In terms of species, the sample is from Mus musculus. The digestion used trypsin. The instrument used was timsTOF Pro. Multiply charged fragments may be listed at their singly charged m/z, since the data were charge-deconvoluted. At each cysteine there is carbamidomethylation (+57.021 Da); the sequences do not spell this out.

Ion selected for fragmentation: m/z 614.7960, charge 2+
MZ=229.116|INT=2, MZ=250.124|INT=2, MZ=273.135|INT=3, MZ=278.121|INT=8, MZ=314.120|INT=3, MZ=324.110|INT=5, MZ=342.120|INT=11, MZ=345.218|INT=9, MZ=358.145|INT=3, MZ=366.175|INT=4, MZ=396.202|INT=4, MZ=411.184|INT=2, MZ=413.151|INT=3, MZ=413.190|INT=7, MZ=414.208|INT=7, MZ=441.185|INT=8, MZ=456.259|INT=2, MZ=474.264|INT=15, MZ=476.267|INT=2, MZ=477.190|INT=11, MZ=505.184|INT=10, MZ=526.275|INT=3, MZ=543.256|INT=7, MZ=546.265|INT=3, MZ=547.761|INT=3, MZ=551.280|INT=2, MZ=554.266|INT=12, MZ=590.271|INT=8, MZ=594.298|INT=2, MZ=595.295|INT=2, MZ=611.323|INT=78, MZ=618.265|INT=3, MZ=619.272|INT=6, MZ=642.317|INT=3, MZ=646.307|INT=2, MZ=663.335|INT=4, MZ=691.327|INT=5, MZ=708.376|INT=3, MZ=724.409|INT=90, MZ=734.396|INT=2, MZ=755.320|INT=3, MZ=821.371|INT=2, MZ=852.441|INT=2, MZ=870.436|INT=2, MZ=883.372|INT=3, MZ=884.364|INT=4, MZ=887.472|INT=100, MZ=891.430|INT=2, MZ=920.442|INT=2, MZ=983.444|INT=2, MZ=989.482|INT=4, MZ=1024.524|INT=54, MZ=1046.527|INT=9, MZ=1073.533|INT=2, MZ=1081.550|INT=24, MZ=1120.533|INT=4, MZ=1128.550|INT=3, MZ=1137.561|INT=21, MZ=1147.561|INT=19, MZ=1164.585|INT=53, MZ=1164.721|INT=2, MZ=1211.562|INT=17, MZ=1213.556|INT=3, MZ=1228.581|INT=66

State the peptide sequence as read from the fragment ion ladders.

The precursor, m/z 614.7960 with charge state 2+, has neutral mass 1227.577 Da.

y series read C-terminus first; origin at water plus a proton (19.018):
y ion 345.218: +326.200 = residues not identified by this step
y ion 474.264: +129.046 = E
y ion 611.323: +137.059 = H
y ion 724.409: +113.086 = L/I
y ion 887.472: +163.063 = Y
y ion 1024.524: +137.052 = H
y ion 1081.550: +57.026 = G
How far from the last y ion to MH+? 147.03 = M(+15.99)

b-ion series, N-terminus onward, starting at 1.007 (a proton):
b ion 342.120: +341.113 = residues not identified by this step
b ion 505.184: +163.064 = Y
b ion 618.265: +113.081 = L/I
b ion 755.320: +137.055 = H
b ion 884.364: +129.044 = E
b ion 983.444: +99.080 = V
MH+ minus water minus the last b ion: 227.13 = possibly A + R, or L/I + N, or Q + V

Result: M[Oxidation]GHYLHEV[gap 227.13], incomplete where a mass is shown. L is written for L/I.

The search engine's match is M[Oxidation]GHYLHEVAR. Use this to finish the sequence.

- AR: calculated 227.138, observed 227.13
The peptide's calculated mass is 1227.582 Da.

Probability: 99%
Peak identities:
m/z 229.116: internal-EV
m/z 278.121: b3-CH4SO
m/z 324.110: b3-H2O
m/z 342.120: b3
m/z 345.218: y3
m/z 366.175: internal-HEV
m/z 414.208: internal-HYL
m/z 441.185: b4-CH4SO
m/z 456.259: y4-H2O
m/z 474.264: y4
m/z 477.190: a4
m/z 505.184: b4
m/z 543.256: internal-YLHE
m/z 554.266: b5-CH4SO
m/z 590.271: a5
m/z 594.298: y5-NH3
m/z 611.323: y5
m/z 618.265: b5
m/z 691.327: b6-CH4SO
m/z 724.409: y6
m/z 755.320: b6
m/z 870.436: y7-NH3
m/z 884.364: b7
m/z 887.472: y7
m/z 983.444: b8
m/z 1024.524: y8
m/z 1081.550: y9
m/z 1228.581: p